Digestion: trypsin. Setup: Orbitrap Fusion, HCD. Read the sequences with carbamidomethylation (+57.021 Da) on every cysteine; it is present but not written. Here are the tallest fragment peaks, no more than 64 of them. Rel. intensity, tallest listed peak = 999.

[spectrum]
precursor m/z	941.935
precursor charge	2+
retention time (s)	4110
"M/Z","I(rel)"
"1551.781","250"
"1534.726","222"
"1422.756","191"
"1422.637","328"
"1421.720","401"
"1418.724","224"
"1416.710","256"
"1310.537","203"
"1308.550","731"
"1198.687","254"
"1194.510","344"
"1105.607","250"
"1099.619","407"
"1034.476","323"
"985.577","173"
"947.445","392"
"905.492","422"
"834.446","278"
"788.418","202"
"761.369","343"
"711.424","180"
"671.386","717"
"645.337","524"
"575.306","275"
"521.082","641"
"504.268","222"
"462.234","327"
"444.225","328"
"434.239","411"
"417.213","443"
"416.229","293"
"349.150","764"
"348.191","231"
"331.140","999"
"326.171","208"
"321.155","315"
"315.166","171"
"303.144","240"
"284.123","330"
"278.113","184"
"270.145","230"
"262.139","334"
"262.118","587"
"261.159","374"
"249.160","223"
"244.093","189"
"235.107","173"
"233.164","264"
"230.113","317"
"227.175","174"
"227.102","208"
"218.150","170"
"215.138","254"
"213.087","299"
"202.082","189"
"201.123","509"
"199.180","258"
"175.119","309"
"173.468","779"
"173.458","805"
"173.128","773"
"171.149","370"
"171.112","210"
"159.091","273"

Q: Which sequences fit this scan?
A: GGSFLLNCSWDAAELDK (99%)

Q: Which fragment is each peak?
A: 262.139 [y2], 504.268 [y4], 575.306 [y5], 761.369 [y7], 947.445 [y8], 1034.476 [y9], 1194.510 [y10], 1534.726 [y13], 202.082 [b3], 349.150 [b4], 462.234 [b5], 331.140 [b4-H2O], 444.225 [b5-H2O], 321.155 [a4], 434.239 [a5], 348.191 [SFL internal], 159.091 [Imm-W]

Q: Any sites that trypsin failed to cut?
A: Missed cleavages: none.

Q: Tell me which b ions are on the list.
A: b3, b4 and b5.

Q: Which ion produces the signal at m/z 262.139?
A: That peak, m/z 262.139, is y2: the last 2 residues (DK), charge 1+.

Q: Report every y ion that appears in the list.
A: y2, y4, y5, y7, y8, y9, y10 and y13.